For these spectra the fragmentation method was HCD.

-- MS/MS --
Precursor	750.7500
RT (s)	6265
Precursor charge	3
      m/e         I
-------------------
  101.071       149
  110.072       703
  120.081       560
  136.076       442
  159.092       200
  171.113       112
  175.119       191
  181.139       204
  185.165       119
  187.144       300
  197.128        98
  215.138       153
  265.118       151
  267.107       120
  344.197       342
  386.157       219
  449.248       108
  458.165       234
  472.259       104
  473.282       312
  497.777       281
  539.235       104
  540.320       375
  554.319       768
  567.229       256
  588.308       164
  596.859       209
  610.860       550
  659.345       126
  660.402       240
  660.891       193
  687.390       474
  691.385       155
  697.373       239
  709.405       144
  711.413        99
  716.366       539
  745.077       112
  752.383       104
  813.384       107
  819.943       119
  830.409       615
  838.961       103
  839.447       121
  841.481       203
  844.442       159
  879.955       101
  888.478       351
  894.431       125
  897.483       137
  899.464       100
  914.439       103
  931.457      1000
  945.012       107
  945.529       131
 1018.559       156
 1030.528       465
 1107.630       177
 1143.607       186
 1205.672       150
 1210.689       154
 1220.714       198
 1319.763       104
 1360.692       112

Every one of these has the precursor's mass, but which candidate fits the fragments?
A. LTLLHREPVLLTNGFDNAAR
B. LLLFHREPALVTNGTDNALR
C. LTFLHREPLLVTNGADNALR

Chosen: C (LTFLHREPLLVTNGADNALR).

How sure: high, 99%
What each peak is: y1 +R (175.119), y4 +NAL (473.282), y5 +D (588.308), y6 +A (659.345), y7 +G (716.366), y8 +N (830.409), y9 +T (931.457), y10 +V (1030.528), y11 +L (1143.607), y15²⁺ (819.943), y16²⁺ +H (888.478), y17²⁺ +L (945.012), y18²⁺ +F (1018.559), b2 +LT (215.138), b7 (897.483), b7²⁺ (449.248), b8²⁺ +P (497.777), b9 +L (1107.630), b9²⁺ (554.319), b10 +L (1220.714), b10²⁺ (610.860), b11²⁺ +V (660.402), y8-NH3 (813.384), y9-NH3 (914.439), y16-NH3²⁺ (879.955), b2-H2O (197.128), b3-H2O (344.197), a2 (187.144), parent-NH3³⁺ (745.077), immonium H (110.072), immonium F (120.081)